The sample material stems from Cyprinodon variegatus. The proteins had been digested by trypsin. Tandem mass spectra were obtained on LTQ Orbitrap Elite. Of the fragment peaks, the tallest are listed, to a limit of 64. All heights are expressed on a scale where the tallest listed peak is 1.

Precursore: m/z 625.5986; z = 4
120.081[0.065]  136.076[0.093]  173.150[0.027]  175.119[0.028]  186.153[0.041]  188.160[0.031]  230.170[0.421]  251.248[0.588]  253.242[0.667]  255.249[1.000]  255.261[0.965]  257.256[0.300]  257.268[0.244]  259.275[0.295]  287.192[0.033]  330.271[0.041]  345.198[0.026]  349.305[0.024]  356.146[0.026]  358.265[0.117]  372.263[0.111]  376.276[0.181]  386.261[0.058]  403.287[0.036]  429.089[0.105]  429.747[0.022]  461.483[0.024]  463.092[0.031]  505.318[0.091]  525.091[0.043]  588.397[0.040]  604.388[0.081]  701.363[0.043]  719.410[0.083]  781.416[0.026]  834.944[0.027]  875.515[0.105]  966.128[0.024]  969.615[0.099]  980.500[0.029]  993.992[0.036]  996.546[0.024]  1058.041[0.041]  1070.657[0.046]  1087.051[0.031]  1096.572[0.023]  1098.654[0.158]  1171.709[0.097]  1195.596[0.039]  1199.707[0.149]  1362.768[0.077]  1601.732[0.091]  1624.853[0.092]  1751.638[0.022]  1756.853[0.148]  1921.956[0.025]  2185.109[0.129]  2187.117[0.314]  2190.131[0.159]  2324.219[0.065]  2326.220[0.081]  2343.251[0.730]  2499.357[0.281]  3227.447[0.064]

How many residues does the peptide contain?
Residue count: 15.

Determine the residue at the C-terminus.
Lysine, symbol K.

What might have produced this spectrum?
[TMT6plex]-GVK[TMT6plex]PEETYFDRDVEK[TMT6plex] [confident, 99%]

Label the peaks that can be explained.
230.170 [tag ion], 2499.357 [prec], 376.276 [y1], 1098.654 [b6], 1199.707 [b7], 1756.853 [y12], 358.265 [a2], 372.263 [b3^2], 875.515 [y5], 969.615 [b5], 1171.709 [a7], 136.076 [immonium Y], 1624.853 [b10], 505.318 [y2], 719.410 [y4], 604.388 [y3], 1362.768 [b8], 120.081 [immonium F], 386.261 [b2], 1070.657 [a6], 701.363 [y9^2], 287.192 [b1], 429.747 [y5-NH3^2]

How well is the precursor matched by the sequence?
Calculated m/z 625.5979 implies an error of +1.1 ppm.